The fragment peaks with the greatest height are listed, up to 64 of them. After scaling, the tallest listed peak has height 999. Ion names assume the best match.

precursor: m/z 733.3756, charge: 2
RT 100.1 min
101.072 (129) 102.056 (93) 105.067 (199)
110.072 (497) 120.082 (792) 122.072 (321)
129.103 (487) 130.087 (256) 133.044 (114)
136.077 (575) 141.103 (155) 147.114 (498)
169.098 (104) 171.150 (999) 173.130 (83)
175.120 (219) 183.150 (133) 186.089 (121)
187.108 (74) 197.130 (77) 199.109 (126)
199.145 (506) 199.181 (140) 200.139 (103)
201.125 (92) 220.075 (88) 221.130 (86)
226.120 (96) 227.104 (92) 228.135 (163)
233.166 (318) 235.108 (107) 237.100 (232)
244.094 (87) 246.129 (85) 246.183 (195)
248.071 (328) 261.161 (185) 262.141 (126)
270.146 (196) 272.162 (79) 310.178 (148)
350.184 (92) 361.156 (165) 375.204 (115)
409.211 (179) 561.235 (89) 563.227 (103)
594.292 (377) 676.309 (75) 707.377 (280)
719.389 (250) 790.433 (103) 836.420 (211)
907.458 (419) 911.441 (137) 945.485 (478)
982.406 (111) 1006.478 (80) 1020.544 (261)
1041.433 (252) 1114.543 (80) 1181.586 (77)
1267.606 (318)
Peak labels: y1 +K 147.11, y2 +D 262.14, y3 +F 409.21, y5 +GQ 594.29, y6 +L 707.38, y7 +E 836.42, y8 +A 907.46, y9 +L 1020.54, y11 +SC(+57.02) 1267.61, b2 +VV 199.15, y1-H2O 129.10, y1-NH3 130.09, a2 171.15, int(SC(+57.02)L) 361.16, imm. Q 101.07, imm. E 102.06, imm. F 120.08, imm. C(cam) 133.04
Ranking:
1. VVSC(+57.02)LAELGQFDK | firm, 99%
Mods: carbamidomethylation on C4
Molecular formula: C64H104N16O21S
Precursor mass error: +5.7 ppm
Bond coverage: 9 of 12
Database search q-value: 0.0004
Measured neutral mass: 1464.737 Da

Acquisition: Sample organism: Candida albicans. Sample details: material: isolated mitochondria; extract: FASP trypsin digest. Proteins were proteolysed with trypsin. The peptide ions were fragmented by HCD; the mass spectrometer was LTQ Orbitrap Elite.